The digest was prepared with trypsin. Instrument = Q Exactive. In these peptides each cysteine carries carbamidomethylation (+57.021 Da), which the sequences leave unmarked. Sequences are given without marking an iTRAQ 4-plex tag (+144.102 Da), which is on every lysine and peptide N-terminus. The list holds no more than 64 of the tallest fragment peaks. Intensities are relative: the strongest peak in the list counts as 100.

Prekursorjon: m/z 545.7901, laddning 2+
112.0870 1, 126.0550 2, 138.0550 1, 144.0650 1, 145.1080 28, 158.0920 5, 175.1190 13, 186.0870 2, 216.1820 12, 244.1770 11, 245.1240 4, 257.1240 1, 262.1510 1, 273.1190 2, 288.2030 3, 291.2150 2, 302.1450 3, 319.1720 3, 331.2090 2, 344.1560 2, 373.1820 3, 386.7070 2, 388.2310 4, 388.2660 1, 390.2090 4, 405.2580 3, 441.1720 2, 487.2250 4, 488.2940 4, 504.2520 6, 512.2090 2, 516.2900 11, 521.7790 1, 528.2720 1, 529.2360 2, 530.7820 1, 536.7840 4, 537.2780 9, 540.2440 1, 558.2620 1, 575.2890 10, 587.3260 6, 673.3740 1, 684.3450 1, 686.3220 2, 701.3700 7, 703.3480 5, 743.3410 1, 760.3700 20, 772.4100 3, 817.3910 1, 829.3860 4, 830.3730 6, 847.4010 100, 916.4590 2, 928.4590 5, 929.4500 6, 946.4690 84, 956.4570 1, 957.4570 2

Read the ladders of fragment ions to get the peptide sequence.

The precursor m/z of 545.7901 at charge 2+ translates to a neutral mass of 1089.566 Da.

Stepping through the y ions from the C-terminus, beginning from water plus a proton (19.018):
y1 175.1190: +156.1012 = R
y2 262.1510: +87.0320 = S
y3 319.1720: +57.0210 = G
y4 390.2090: +71.0370 = A
y5 504.2520: +114.0430 = N
y6 575.2890: +71.0370 = A
y7 703.3480: +128.0590 = Q
y8 760.3700: +57.0220 = G
y9 847.4010: +87.0310 = S
Remaining mass between the last y ion and MH+: 243.17 = V with the terminal +144.10

b series, reading in from the N-terminus, initial value a proton (1.007):
b1 244.1770: +243.1697 = V with the terminal +144.10
b2 331.2090: +87.0320 = S
b3 388.2310: +57.0220 = G
b4 516.2900: +128.0590 = Q
b5 587.3260: +71.0360 = A
b6 701.3700: +114.0440 = N
b7 772.4100: +71.0400 = A
b9 916.4590: +144.0490 = a gap that could be G + S
(MH+ - H2O) less the final b ion: 156.10 = R

So the match is VSGQANAGSR, and its mass works out to 1089.565 Da.

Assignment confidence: confident, 99%
Explained peaks: y9 847.4010, whole tag 145.1080, y8 760.3700, y1 175.1190, a1 216.1820, b4 516.2900, b1 244.1770, y6 575.2890, precursor-NH3 2+ 537.2780, b6 701.3700, b5 587.3260, y5 504.2520, y9-NH3 830.3730, y1-NH3 158.0920, y7 703.3480, precursor-H2O 2+ 536.7840, y4 390.2090, y9-H2O 829.3860, y5-NH3 487.2250, a4 488.2940, y2-NH3 245.1240, b3 388.2310, y3 319.1720, y3-NH3 302.1450, b7 772.4100, y4-NH3 373.1820, y7-NH3 686.3220, int. GQ 186.0870, b2 331.2090, b9 916.4590, int. SGQ 273.1190, int. SGQA 344.1560, y8-NH3 743.3410, immonium R-NH3 112.0870, a6 673.3740, int. GQA 257.1240, y2 262.1510, y6-NH3 558.2620, b6-NH3 684.3450